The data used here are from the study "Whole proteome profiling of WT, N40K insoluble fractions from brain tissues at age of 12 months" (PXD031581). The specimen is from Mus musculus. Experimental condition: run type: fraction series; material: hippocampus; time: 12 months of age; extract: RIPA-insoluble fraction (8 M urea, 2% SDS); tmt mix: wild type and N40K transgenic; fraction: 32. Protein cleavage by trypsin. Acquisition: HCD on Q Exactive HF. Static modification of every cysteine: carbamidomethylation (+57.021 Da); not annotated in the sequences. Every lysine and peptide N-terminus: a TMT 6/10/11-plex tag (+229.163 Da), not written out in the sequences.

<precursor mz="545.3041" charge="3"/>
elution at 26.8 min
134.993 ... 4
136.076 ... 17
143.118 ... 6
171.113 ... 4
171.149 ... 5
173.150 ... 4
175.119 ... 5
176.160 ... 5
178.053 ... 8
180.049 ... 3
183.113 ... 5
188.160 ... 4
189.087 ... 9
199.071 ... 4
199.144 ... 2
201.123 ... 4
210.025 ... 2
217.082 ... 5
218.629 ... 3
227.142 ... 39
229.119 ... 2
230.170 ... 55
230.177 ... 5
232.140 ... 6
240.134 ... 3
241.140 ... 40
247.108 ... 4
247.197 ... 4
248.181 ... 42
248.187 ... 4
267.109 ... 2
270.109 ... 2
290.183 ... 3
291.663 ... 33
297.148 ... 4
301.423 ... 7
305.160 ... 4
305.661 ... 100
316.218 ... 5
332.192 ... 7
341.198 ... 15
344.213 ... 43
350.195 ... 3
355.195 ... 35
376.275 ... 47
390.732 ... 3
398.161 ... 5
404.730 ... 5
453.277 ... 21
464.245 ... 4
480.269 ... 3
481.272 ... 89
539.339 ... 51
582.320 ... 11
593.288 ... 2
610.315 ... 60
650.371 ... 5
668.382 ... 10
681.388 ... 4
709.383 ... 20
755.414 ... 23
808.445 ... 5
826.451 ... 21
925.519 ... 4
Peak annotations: {"376.275": "y1", "539.339": "y2", "668.382": "y3", "755.414": "y4", "826.451": "y5", "925.519": "y6", "344.213": "b1", "481.272": "b2", "241.140": "b2^2", "610.315": "b3", "305.661": "b3^2", "709.383": "b4", "355.195": "b4^2", "808.445": "b5", "404.730": "b5^2", "650.371": "y3-18", "464.245": "b2-17", "593.288": "b3-17", "297.148": "b3-17^2", "316.218": "a1", "453.277": "a2", "582.320": "a3", "681.388": "a4", "143.118": "VA-28 internal", "171.113": "VA internal", "171.149": "VV-28 internal", "189.087": "SE-28 internal", "199.071": "SE-18 internal", "199.144": "VV internal", "201.123": "EV-28 internal", "217.082": "SE internal", "229.119": "EV internal", "267.109": "HE internal", "136.076": "imm Y", "230.170": "tag ion"}
Potential peptides:
#1 NHEVVASEYK | 0.99
Molecular formula: C67[13C]8H118N16[15N]2O22; Share of listed intensity explained: 76%; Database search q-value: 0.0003; Stretches of unproven order: none